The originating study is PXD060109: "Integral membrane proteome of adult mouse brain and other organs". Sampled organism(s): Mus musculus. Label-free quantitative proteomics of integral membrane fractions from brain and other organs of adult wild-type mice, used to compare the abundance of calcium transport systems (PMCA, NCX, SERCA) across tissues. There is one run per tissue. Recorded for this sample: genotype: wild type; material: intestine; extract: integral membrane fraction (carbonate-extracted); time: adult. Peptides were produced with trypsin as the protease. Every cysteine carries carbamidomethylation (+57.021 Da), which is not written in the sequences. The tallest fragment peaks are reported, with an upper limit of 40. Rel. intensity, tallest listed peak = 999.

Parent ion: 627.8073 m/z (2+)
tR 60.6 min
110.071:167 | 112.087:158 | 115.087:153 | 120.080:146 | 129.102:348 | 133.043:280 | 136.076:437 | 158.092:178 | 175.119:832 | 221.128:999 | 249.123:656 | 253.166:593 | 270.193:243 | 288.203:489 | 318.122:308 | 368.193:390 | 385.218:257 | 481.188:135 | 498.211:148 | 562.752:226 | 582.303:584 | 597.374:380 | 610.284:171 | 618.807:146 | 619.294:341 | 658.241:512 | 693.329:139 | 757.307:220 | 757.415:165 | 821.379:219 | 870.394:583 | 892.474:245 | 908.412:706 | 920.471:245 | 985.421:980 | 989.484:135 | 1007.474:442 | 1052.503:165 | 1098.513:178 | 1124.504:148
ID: LRDLVCYCR (confidence 99%)
Modified residues: only the fixed ones; Error: -0.7 ppm; Explained intensity: 58%; Observed mass: 1253.600 Da; Peptide ends: one end was not made by the enzyme; Stretches of unproven order: L1-R2
Matched peaks: imm(R-NH3) (112.09); imm(C(cam)) (133.04); imm(Y) (136.08); y1-NH3 (158.09); y1 (175.12); b2-NH3 (253.17); b2 (270.19); y2-NH3 (318.12); b3-NH3 (368.19); b3 (385.22); y3-NH3 (481.19); y3 (498.21); y8-NH3^2 (562.75); b5 (597.37); p-H2O^2 (618.81); p-NH3^2 (619.29); y4 (658.24); y5 (757.31); y6 (870.39); a7 (892.47); b7 (920.47); y7 (985.42); y8-NH3 (1124.50)